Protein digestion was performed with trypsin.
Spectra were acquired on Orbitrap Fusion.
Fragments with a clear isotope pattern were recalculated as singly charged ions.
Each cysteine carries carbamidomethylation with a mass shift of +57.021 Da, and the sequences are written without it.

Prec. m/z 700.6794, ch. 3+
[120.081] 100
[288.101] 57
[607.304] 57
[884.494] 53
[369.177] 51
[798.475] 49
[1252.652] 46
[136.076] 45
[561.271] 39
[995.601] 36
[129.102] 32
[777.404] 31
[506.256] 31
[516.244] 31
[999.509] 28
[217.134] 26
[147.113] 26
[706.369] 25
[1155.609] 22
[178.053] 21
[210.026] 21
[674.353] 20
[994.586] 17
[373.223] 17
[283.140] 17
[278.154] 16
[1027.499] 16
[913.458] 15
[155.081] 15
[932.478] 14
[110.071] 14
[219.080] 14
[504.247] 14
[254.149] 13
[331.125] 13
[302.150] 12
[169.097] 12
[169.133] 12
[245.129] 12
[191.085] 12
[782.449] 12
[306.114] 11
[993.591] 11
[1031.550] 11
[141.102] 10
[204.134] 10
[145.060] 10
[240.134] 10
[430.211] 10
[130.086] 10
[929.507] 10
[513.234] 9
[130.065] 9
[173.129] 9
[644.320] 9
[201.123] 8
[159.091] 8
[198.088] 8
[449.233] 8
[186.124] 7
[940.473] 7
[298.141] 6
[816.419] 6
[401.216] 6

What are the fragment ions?
y_1 = 147.113; y_2 = 204.134; y_5 = 449.233; y_6 = 506.256; y_7 = 607.304; y_8 = 706.369; y_9 = 777.404; y_10 = 940.473; y_11 = 1027.499; b_2 = 145.060; b_4 = 331.125; b_7 = 644.320; y_1-H2O = 129.102; y_1-NH3 = 130.086; y_2-H2O = 186.124; b_3-H2O = 198.088; b_6-H2O = 513.234; PAN internal = 283.140; PANF internal = 430.211; imm. F = 120.081; imm. Y = 136.076

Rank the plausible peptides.
  GSADSILPANFSYAVTGSGTGK: confident, 99%

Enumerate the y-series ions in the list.
y1, y2, y5, y6, y7, y8, y9, y10 and y11.

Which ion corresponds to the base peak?
You are looking at imm. F at m/z 120.081, which corresponds to the immonium ion of phenylalanine.